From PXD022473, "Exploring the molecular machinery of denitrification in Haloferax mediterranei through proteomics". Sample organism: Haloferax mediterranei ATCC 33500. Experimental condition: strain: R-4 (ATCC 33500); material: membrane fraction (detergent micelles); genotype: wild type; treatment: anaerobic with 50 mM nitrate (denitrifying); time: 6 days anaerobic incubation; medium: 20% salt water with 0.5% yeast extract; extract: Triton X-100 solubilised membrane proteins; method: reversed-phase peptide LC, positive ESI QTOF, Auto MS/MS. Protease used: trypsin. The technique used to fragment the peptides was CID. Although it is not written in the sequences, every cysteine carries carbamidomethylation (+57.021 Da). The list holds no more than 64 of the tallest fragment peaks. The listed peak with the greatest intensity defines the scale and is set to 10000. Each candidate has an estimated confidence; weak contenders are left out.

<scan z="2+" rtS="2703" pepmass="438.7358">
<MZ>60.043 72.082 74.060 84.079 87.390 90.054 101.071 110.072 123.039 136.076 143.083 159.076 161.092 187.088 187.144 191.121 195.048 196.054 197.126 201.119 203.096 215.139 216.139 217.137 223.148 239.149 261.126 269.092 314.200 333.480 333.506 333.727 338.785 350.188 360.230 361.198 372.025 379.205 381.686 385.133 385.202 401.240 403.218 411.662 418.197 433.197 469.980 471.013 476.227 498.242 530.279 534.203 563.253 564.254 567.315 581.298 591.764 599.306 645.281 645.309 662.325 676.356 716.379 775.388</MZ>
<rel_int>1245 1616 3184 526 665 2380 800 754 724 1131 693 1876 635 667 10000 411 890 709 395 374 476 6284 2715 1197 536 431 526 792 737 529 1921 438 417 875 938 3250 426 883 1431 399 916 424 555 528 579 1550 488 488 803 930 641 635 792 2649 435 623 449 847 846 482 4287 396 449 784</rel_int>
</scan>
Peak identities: 72.082 -> V immonium | 74.060 -> a1+ | 187.144 -> a2+ | 197.126 -> b2-H2O+ | 215.139 -> b2+ | 361.198 -> y2+ | 379.205 -> y6-H2O++ | 401.240 -> b4+ | 476.227 -> y3+ | 563.253 -> y4+ | 662.325 -> y5+
Assignment: TLVSDWR (55%); or VTLSEVSAA (15%)
Another sequence also explains some of the peaks.
Observed mass: 875.457 Da